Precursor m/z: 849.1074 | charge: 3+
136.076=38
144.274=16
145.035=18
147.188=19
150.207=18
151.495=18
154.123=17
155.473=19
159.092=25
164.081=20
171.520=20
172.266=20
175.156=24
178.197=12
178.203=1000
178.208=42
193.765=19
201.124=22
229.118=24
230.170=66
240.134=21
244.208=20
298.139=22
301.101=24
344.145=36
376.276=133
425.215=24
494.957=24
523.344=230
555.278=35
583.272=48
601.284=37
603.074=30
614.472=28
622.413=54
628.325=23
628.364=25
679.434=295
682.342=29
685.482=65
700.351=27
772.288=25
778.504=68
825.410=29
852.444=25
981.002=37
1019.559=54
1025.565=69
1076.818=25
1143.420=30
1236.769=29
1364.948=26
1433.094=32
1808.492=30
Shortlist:
1. EDVGTVVGIDLGTTYSC[+57.0215]VGVFK[+229.1629] | 90%
Mods: carbamidomethylation on C17 and a TMT 6/10/11-plex tag on K22 | Calculated mass: 2544.2984 Da | Mass error: +0.8 ppm | Share of listed intensity explained: 37% | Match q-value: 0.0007 | Organism: Mus musculus | Neutral mass: 2544.300 Da | Order not fixed by the main ion series: E1-V3, G4-V6, G8-Y15, S16-C17
Ions assigned:
m/z 136.076: Y immonium
m/z 230.170: cleaved tag
m/z 344.145: b3+
m/z 376.276: y1+
m/z 523.344: y2+
m/z 583.272: b6-H2O+
m/z 601.284: b6+
m/z 622.413: y3+
m/z 679.434: y4+
m/z 682.342: b7-H2O+
m/z 700.351: b7+
m/z 778.504: y5+
m/z 852.444: b9-H2O+
m/z 1025.565: y7+

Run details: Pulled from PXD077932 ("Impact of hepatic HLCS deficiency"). Sample species: Mus musculus. Sample details: run type: fraction series; material: liver; genotype: Hlcs floxed; time: 24 h fasted; tmt mix: eGFP-injected control and iCre-injected Hlcs liver knockout; fraction: 3. Proteins were digested with trypsin. The instrument was Orbitrap Fusion Lumos, and the fragmentation method was HCD.